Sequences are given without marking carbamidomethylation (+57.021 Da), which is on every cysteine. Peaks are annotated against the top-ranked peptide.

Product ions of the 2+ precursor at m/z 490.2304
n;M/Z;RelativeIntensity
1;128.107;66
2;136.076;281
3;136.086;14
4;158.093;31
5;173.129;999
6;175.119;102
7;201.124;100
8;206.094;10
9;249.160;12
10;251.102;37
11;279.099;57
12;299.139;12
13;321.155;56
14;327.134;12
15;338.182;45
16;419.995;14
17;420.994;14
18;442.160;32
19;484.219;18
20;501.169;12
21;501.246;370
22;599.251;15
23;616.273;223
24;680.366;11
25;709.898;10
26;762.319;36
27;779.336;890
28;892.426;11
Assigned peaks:
- 175.119: y1
- 338.182: y2
- 501.246: y3
- 616.273: y4
- 779.336: y5
- 892.426: y6
- 201.124: b2
- 158.093: y1-NH3
- 321.155: y2-NH3
- 484.219: y3-NH3
- 599.251: y4-NH3
- 173.129: a2
- 251.102: int YD-CO
- 279.099: int YD
- 299.139: int YY-CO
- 327.134: int YY
- 442.160: int YDY
- 136.076: Imm-Y
Suggested sequence: SIYDYYR
Confidence in the match: near certain, 99%
Mods: none
Elemental formula: C46H62N10O14
Monoisotopic mass: 978.4447 Da
Intensity explained: 94%
Cleavages seen: 6 of 6
Species: Homo sapiens

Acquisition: The biological source of the sample is Homo sapiens. The proteins underwent trypsin digestion. Peptides were fragmented with HCD.